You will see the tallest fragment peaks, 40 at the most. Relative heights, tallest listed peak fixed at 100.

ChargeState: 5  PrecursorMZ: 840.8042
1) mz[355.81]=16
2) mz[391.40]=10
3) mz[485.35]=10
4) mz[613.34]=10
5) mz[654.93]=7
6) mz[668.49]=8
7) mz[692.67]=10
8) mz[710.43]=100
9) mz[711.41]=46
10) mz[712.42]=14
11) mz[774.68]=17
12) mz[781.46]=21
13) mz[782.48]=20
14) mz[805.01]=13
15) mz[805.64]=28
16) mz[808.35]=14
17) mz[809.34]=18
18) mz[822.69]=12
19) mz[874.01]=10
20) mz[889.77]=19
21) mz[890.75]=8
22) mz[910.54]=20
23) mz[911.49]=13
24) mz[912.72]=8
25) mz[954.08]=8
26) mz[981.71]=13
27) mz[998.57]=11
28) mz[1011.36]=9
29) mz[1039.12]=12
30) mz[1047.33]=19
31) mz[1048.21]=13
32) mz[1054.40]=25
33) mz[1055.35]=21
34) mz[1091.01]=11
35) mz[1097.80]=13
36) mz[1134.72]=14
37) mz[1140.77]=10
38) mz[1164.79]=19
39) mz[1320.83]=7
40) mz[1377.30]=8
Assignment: N(deam)PFNKPNIETGENHN(deam)GQSISNENDVKPISIEAPQFYR
Confidence: unlikely, 15%
Lower-ranked matches: NPFN(deam)KPNIETGENHN(deam)GQSISNENDVKPISIEAPQFYR - unlikely, 10%; NPFNKPN(deam)IETGENHN(deam)GQSISNENDVKPISIEAPQFYR - unlikely, 5%; N(deam)PFNKPNIETGENHNGQSISNEN(deam)DVKPISIEAPQFYR - unlikely, 5%
These differ only in where the modification sits.
Observed mass: 4198.985 Da
Interpreted peaks for the first candidate:
y3: 485.35
y4: 613.34
y5: 710.43
y5(2+): 355.81
y6: 781.46
y6(2+): 391.40
y7: 910.54
y11: 1320.83
y13(2+): 774.68
y18(2+): 1054.40
b20(2+): 1091.01
b30(3+): 1097.80
b31(3+): 1140.77
y5 iso1: 711.41
y7 iso1: 911.49

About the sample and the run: Sample: Saccharomyces cerevisiae. The study asks whether the histone H3K4 methyltransferase complex SET1C/COMPASS interacts with and methylates the SWI/SNF remodeler subunit Snf2 in vivo. GFP-tagged Snf2 was affinity-purified with GFP nanobodies from wild-type and set1 deletion yeast strains (three biological replicates each, plus untagged controls), and co-purifying proteins and modifications were identified by LC-MS/MS. Sample details: material: Snf2-GFP affinity purification; extract: GFP nanobody pull-down, in-gel trypsin digest. The enzyme used for digestion was trypsin. Measurements were performed with Orbitrap Fusion as the instrument. Fragment tolerance: 0.5 m/z.